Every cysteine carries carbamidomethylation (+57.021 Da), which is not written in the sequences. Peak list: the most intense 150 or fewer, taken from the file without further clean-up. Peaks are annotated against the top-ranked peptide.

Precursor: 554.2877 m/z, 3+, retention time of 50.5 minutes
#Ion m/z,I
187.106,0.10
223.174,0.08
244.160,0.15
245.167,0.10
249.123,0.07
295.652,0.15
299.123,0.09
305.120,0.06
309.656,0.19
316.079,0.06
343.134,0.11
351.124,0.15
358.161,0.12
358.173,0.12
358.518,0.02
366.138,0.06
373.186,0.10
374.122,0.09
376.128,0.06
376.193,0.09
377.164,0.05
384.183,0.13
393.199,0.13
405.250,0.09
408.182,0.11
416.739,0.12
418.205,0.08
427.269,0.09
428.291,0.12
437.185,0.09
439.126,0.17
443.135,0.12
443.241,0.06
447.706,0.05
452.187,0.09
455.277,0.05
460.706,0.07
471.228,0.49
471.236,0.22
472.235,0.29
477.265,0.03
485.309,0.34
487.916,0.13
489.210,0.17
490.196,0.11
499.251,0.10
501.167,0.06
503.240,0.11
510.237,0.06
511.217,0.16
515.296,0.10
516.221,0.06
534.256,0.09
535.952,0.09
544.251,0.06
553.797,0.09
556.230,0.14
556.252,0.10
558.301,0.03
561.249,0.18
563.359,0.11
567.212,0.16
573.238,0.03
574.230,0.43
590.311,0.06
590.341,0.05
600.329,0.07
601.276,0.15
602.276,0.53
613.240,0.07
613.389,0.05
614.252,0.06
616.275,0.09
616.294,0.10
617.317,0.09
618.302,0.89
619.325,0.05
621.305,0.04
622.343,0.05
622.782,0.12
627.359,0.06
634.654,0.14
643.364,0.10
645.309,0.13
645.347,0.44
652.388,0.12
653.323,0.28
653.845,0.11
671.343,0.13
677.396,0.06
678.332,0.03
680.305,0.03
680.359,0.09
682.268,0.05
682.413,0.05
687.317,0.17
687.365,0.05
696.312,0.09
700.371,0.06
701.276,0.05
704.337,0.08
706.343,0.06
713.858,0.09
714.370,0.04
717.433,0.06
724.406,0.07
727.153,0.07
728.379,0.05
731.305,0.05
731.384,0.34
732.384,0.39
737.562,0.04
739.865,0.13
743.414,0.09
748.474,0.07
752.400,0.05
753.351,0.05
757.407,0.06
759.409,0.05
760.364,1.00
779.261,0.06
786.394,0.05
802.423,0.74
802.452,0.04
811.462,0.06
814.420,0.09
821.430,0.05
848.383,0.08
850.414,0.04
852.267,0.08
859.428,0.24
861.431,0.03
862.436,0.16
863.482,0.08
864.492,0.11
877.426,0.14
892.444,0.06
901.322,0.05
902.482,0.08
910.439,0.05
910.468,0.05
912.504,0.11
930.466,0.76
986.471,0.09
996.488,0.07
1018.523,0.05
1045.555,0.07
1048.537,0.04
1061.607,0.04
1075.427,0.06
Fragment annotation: y4 (428.29), y5 +G (485.31), y6 +C (645.35), y7 +D (760.36), y8 +V (859.43), y9 +A (930.47), b4 (471.23), b5 +F (618.30), b5²⁺ (309.66), b6 +I (731.38), b7 +A (802.42), b5-NH3 (601.28), b6-NH3 (714.37), b7-NH3²⁺ (393.20), internal NNN (343.13), b4+i (472.24)
Best hit: KNNNFIAVDCGAIPK - very high, 99%
Calculated monoisotopic mass: 1659.8403 Da
Error: +0.6 ppm
Explained intensity: 33%
Bonds covered: 8 of 14
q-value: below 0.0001

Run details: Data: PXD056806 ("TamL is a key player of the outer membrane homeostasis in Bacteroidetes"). The specimen is from Flavobacterium johnsoniae. Experimental condition: medium: CYE medium. Digested with trypsin. MS used: timsTOF Pro.